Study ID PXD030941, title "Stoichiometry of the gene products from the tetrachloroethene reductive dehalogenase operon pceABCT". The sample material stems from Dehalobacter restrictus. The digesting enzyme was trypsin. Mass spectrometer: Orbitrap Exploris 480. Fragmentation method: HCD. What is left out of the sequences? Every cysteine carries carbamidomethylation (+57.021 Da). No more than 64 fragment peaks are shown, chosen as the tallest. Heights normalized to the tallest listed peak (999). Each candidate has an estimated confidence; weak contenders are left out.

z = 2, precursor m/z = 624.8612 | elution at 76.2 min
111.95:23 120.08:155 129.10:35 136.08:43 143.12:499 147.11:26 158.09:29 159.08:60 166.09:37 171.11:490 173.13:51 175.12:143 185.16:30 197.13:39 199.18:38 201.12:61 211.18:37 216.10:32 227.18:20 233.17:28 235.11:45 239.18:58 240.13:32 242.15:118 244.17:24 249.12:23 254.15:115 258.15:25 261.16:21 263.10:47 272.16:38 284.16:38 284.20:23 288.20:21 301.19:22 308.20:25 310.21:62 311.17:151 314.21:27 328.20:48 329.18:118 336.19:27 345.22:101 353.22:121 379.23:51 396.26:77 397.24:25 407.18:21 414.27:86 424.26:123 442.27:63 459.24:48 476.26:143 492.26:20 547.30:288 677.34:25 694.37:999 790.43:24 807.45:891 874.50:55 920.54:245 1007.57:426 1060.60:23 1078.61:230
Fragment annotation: y1 (175.12) | y2 (288.20) | y3 (345.22) | y4 (476.26) | y5 (547.30) | y6 (694.37) | y7 (807.45) | y8 (920.54) | y9 (1007.57) | y10 (1078.61) | b2 (171.11) | b3 (242.15) | b4 (329.18) | b5 (442.27) | y1-NH3 (158.09) | y3-NH3 (328.20) | y4-NH3 (459.24) | y6-NH3 (677.34) | y7-NH3 (790.43) | y10-H2O (1060.60) | b4-H2O (311.17) | b5-H2O (424.26) | a2 (143.12) | a4 (301.19) | a5 (414.27) | internal AS (159.08) | internal SL-CO (173.13) | internal LI-CO (199.18) | internal SL (201.12) | internal LI (227.18) | internal IF-CO (233.17) | internal LAS-H2O (254.15) | internal IF (261.16) | internal LAS (272.16) | internal SLI (314.21) | internal FAMG (407.18) | Imm-F (120.08)
Call: GLASLIFAMGIR
Estimated confidence: confident, 99%
Modifications: none
Elemental formula: C57H97N15O14S
Mass error: +1.5 ppm
Bond coverage: 10 of 11
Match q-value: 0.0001
Protein: DNA ligase (ligA, A0A857DJJ1)
Location: 504-515
Species: Dehalobacter restrictus
Observed mass: 1247.708 Da
Order not fixed by the main ion series: G1-L2